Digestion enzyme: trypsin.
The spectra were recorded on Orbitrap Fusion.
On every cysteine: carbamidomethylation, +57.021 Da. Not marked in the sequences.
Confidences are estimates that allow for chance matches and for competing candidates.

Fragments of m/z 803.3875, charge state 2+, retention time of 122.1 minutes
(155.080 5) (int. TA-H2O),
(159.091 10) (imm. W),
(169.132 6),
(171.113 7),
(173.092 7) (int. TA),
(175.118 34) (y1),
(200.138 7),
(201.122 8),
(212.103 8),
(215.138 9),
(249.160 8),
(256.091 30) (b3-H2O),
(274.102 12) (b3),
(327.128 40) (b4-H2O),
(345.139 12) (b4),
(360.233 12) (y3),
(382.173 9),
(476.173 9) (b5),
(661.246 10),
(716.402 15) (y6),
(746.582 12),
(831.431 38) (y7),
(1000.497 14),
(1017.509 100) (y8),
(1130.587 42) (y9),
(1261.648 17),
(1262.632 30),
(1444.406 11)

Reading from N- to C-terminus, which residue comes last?
Arginine, i.e. R.

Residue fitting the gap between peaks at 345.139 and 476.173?
Delta = 131.034; match: methionine (M) (residue mass 131.040).

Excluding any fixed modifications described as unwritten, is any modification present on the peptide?
The answer is no.

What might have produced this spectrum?
DGTAMLWDLNEGKR
Confidence: 0.99
Could also be: none close

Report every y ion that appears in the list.
y1, y3, y6, y7, y8 and y9.

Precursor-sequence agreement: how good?
The error is -0.8 ppm, given a calculated m/z of 803.3881.

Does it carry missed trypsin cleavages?
1 missed, following K13.

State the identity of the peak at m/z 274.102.
Ion: b3. m/z: 274.102. Corresponds to the first 3 residues (DGT), charge 1+.